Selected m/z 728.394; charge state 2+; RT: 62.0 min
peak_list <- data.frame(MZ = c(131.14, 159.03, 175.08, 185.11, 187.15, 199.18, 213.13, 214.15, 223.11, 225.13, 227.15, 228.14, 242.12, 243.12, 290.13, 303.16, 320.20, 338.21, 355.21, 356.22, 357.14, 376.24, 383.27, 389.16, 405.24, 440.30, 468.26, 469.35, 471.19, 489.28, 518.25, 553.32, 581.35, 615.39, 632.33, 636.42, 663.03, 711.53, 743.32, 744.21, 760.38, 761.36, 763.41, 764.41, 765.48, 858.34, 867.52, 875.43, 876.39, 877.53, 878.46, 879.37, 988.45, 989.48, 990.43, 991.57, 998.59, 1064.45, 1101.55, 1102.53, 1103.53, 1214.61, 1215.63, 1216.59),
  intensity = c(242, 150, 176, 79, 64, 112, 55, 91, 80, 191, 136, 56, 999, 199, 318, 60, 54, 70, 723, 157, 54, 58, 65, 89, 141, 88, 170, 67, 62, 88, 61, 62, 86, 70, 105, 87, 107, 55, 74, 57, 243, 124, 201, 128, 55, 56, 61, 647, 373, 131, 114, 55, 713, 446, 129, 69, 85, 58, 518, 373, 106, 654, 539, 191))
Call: IQLLLDQNIDDR
Conf.: 0.99
Also possible: none
Modifications: none
Matched intensity: 72%
Bond coverage: 10 of 11
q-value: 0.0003
Neutral mass: 1454.773 Da
Stretches of unproven order: I1-Q2
Assignments:
- b2, 242.12
- b3, 355.21
- y8, 988.45
- y10, 1214.61
- y7, 875.43
- y10 13C, 1215.63
- y9, 1101.55
- y8 13C, 989.48
- y7 13C, 876.39
- y9 13C, 1102.53
- y2, 290.13
- y6, 760.38
- b2-NH3, 225.13
- y1, 175.08
- b4, 468.26
- b3 13C, 356.22
- y3, 405.24
- y6 13C, 761.36
- y11-H2O²⁺, 663.03
- y5, 632.33
- a2, 214.15
- a4, 440.30
- b5, 581.35
- y6-NH3, 743.32
- b3-NH3, 338.21
- y5-NH3, 615.39
- b4 13C, 469.35
- a5, 553.32
- y4, 518.25
- y7-NH3, 858.34

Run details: The peptides come from proteins digested with trypsin. Instrument and fragmentation method: Orbitrap Fusion, HCD. Fragment tolerance: 0.5 m/z.